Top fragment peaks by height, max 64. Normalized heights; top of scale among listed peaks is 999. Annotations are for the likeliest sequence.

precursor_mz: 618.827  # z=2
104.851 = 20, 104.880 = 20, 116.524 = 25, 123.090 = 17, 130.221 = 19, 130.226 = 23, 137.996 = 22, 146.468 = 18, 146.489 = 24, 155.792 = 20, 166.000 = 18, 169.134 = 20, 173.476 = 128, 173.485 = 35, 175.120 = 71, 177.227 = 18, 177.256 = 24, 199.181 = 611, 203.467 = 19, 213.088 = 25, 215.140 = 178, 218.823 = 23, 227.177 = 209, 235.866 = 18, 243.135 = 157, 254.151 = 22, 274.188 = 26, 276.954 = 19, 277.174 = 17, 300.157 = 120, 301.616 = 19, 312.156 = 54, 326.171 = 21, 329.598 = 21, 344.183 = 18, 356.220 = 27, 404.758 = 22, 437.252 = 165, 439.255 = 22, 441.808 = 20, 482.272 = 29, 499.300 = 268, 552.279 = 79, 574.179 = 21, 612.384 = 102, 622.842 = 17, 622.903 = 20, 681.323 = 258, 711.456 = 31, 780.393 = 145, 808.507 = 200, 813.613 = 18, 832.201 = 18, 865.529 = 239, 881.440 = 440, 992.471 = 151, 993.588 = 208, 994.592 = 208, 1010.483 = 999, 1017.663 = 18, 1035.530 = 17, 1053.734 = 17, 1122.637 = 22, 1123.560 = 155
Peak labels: y1 at 175.120 | a2 at 199.181 | b2 at 227.177 | y2 at 274.188 | IET-H2O internal at 326.171 | IET internal at 344.183 | b3 at 356.220 | y3 at 437.252 | b4-H2O at 439.255 | y4 at 552.279 | y5 at 681.323 | y6 at 780.393 | y7 at 881.440 | y8-H2O at 992.471 | y8 at 1010.483 | y9 at 1123.560
Peptide call: IIETVEDYVR (99%)
PTMs: none
Chemical formula: C55H89N13O19
Share of listed intensity explained: 56%
Cleavages seen: 9 of 9
From protein: RNA polymerase sigma factor SigA (rpoD, Q72B50)
Organism: Nitratidesulfovibrio vulgaris
Probable second peptide in the scan: LEGAGPVLPQVR/2 at m/z 618.36, with b2 at 243.135 | b3 at 300.157 | y4 at 499.300 | y5 at 612.384 | y6 at 711.456 | y7 at 808.507 | y8 at 865.529 | y10 at 993.588 | y11 at 1122.637

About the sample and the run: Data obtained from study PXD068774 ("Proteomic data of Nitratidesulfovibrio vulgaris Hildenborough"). Species of origin: Nitratidesulfovibrio vulgaris str. Hildenborough. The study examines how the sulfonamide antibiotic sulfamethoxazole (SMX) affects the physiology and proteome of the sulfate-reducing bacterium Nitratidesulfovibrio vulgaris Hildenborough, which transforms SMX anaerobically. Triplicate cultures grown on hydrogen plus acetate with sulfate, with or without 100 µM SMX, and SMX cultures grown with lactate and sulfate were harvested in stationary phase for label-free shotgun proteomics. The sample: strain: Hildenborough DSM 644; material: whole cell pellet; treatment: no sulfamethoxazole; dose: 0 µM; medium: hydrogen, acetate, sulfate; time: day 31, late stationary phase; extract: tryptic digest of crude extract. Enzyme used for proteolysis: trypsin. Note that the data were acquired on Orbitrap Fusion with HCD fragmentation.